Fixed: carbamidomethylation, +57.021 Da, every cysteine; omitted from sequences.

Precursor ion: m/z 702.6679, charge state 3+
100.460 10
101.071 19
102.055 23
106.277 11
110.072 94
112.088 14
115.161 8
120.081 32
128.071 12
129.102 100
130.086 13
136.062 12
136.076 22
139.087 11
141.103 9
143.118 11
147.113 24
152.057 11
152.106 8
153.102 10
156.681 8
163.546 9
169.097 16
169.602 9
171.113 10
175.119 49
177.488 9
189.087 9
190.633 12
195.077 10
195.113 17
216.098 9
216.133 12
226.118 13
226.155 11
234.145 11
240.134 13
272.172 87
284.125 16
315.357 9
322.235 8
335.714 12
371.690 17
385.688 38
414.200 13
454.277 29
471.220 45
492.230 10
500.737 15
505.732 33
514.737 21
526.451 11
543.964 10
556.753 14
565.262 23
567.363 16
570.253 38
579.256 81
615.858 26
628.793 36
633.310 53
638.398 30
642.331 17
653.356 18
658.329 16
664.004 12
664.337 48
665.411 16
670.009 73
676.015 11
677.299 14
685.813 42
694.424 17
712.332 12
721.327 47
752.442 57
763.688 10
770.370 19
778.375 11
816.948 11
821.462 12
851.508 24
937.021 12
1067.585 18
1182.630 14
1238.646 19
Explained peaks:
110.072 H immonium
272.172 y2
579.256 b11²⁺
670.009 parent-H3PO4³⁺
752.442 y7-H3PO4
633.310 b6
175.119 y1
721.327 b14²⁺
471.220 b9²⁺
685.813 b13²⁺
570.253 b11-H2O²⁺
385.688 b7²⁺
628.793 b12²⁺
505.732 b10-H2O²⁺
120.081 F immonium
638.398 y6-H3PO4
454.277 y4-H3PO4
851.508 y8-H3PO4
102.055 E immonium
514.737 b10²⁺
1238.646 y12-H3PO4
101.071 Q immonium
770.370 b7
1067.585 y10-H3PO4
567.363 y5-H3PO4
112.088 R-NH3 immonium
677.299 b13-NH3²⁺
414.200 b8²⁺
712.332 b14-H2O²⁺
Leading candidate: RSGQGFHGNSEVNAILS(ph)PR (confidence 99%)
Mods: phosphorylation on S17
Share of listed intensity explained: 56%
Cleavages seen: 11 of 18
Species: Homo sapiens
Observed mass: 2104.982 Da

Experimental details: The material is from Homo sapiens. Conditions of this sample: material: cultured cells (cell line). Instrument: Q Exactive HF.